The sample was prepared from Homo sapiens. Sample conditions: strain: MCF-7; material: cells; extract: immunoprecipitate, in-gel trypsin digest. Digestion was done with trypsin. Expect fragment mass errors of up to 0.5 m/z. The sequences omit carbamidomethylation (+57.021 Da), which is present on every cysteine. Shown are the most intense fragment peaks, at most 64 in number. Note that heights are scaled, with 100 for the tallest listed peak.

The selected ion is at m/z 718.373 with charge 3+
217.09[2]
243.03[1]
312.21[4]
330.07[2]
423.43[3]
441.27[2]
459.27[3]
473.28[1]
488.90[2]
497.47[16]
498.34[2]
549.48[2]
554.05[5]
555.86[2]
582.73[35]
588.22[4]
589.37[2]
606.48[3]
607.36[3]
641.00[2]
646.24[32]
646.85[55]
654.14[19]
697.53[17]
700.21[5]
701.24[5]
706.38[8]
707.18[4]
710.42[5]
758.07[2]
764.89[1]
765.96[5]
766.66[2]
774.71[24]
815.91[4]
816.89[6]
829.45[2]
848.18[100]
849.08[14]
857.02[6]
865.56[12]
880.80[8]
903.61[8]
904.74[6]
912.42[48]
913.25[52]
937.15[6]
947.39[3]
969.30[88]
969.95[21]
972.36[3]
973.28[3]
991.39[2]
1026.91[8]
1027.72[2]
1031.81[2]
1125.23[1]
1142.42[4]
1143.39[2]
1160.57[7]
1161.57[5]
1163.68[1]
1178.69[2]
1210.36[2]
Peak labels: y3 = 423.43, y5 = 607.36, y7 = 865.56, y8++ = 497.47, y9++ = 554.05, y10 = 1163.68, y10++ = 582.73, y11++ = 654.14, y12++ = 710.42, y13++ = 774.71, y14++ = 848.18, y15++ = 912.42, y16++ = 969.30, y17++ = 1026.91, b4 = 459.27, b10 = 1160.57, b16++ = 947.39, y15-H2O++ = 903.61, b3-H2O = 312.21, b5-H2O = 588.22, b7-H2O = 829.45, b8-H2O = 972.36, b15-H2O++ = 857.02, a6 = 706.38, b10 M+1 = 1161.57
Best candidate: TDLEM(+15.99)QIE(+14.02)GLKEELAYLK
Match confidence: very likely
Bonds covered: 14 of 17 | Protein: Keratin, type I cytoskeletal 19 (KRT19, P08727) | Organism: Homo sapiens | Stretches of unproven order: L14-A15, L17-K18